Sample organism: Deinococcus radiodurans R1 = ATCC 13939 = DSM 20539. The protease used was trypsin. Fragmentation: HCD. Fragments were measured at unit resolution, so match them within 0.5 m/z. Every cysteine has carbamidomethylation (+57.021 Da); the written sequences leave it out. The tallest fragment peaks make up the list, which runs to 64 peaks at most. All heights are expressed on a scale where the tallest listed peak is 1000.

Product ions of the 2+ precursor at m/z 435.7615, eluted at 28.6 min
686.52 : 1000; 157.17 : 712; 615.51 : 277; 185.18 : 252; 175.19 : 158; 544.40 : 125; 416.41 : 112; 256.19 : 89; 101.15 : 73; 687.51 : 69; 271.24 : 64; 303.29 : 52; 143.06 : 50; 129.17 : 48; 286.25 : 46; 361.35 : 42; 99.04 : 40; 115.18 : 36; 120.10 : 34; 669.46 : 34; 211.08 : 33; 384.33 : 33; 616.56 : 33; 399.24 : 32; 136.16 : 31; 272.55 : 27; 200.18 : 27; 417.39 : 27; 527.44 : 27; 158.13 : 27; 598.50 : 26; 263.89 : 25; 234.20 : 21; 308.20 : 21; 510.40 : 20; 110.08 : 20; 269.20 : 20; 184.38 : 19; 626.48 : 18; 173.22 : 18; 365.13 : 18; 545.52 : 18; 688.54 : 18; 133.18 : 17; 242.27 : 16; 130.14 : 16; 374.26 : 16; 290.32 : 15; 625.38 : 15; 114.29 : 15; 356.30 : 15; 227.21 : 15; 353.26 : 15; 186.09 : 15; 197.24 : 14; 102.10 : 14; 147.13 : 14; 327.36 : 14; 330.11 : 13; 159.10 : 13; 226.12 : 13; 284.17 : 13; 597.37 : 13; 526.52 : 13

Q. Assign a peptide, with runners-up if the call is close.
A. AIAAQIQR (confidence 0.99)

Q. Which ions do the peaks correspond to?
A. 157.17: a2 or y1-H2O | 175.19: y1 | 185.18: b2 | 256.19: b3 | 286.25: y2-NH3 | 303.29: y2 | 399.24: y3-NH3 | 416.41: y3 | 417.39: y3 M+1 | 527.44: y4-NH3 | 544.40: y4 | 545.52: y4 M+1 | 598.50: y5-NH3 | 615.51: y5 | 616.56: y5 M+1 | 669.46: y6-NH3 | 686.52: y6 | 687.51: y6 M+1